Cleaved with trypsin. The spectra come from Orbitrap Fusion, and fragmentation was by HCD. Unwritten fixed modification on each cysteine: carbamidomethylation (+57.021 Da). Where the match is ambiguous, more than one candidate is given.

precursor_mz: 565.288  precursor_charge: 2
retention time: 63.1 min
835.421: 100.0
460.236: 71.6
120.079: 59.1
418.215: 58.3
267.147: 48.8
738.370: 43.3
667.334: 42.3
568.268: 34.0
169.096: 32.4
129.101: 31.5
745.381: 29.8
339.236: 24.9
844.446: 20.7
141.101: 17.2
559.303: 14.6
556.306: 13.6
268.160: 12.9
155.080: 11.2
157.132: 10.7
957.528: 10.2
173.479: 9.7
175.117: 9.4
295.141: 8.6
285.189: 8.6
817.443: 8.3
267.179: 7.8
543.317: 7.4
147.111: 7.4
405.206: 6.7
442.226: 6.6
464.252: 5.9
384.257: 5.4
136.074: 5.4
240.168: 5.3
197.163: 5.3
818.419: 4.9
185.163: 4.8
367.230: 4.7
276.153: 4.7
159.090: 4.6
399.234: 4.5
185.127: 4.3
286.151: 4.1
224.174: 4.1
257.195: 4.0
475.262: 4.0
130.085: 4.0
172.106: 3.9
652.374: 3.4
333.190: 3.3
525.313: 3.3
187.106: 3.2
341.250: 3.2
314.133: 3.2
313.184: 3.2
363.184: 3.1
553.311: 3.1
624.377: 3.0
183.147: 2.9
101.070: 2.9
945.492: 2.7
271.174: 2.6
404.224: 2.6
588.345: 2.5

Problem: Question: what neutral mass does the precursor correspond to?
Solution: The expression (m/z − 1.00728) × 2 evaluates to 1128.561 Da.

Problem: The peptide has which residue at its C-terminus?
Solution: Arginine, i.e. R.

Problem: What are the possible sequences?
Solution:
1. FFPAVYTER: secure

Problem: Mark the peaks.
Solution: 835.42 is y7, 120.08 is F immonium, 418.22 is y7++, 267.15 is a2, 738.37 is y6, 667.33 is y5, 568.27 is y4, 169.10 is int PA, 141.10 is int PA-CO, 175.12 is y1, 295.14 is b2, 405.21 is y3, 136.07 is Y immonium, 286.15 is y2-H2O
Likely also present: ALQASALAAWK (2+, m/z 565.32): 147.11 is y1, 185.13 is b2, 313.18 is b3, 333.19 is y2, 404.22 is y3, 475.26 is y4, 588.35 is y5, 817.44 is y8